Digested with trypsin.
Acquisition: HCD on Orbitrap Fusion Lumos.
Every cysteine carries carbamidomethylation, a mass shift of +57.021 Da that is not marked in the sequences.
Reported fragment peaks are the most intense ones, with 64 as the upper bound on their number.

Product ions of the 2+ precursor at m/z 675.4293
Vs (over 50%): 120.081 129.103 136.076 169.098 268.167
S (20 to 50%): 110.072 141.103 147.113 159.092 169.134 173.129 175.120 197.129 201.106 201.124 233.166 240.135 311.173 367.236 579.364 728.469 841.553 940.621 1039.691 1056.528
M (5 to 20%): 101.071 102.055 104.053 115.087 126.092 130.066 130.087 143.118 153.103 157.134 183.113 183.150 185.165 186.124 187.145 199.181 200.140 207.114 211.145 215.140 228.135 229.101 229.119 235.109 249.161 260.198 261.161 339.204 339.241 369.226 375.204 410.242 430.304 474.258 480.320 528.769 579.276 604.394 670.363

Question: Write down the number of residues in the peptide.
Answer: A total of 14 residues.

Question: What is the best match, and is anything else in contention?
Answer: AAPAVVLGQLGLLK (confidence 99%)

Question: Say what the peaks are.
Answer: immonium Q (101.07) | a2 (115.09) | y1-18 (129.10) | y1-17 (130.09) | y1 (147.11) | b3 (240.14) | y2 (260.20) | PAV internal (268.17) | b4 (311.17) | APAV internal (339.20) | PAVV internal (367.24) | b5 (410.24) | y4 (430.30) | PAVVL internal (480.32) | y12(2+) (604.39) | y7 (728.47) | y8 (841.55) | y9 (940.62) | y10 (1039.69)